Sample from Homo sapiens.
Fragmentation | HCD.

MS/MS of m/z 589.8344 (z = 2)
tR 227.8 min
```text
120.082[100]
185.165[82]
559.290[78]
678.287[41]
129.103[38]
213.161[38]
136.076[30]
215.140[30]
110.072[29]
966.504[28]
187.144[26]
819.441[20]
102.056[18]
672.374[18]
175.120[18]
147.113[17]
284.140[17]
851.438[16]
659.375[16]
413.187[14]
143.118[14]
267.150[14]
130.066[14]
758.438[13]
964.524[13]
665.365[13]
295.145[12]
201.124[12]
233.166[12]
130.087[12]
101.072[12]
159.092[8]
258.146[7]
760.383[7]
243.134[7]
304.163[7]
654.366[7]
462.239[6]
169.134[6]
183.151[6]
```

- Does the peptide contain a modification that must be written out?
  Yes: deamidation on Q8.

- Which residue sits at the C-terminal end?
  Lysine, written K.

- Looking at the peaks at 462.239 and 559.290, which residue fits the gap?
  The spacing comes out at 97.051. That corresponds to proline (P), residue mass 97.053.

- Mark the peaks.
  147.113,y1
462.239,y3
559.290,y4
672.374,y5
819.441,y6
966.504,y7
213.161,b2
129.103,y1-18
130.087,y1-17
258.146,y2-18
185.165,a2
267.150,internal-FF-28
284.140,internal-PW
295.145,internal-FF
413.187,internal-PWQ[Deamidated]
120.082,immonium F
159.092,immonium W

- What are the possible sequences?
  VIFFLPWQ[Deamidated]K
P(correct): 99%

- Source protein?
  Glycerol-3-phosphate dehydrogenase, mitochondrial (GPD2, P43304), residues 340 to 348.

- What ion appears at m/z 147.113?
  It is y1 at m/z 147.113: the last residue (K), charge 1+.

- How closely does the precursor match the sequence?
  The error is +0.6 ppm relative to the theoretical m/z of 589.8341.

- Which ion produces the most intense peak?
  What appears at m/z 120.082 is immonium F, namely the immonium ion of phenylalanine.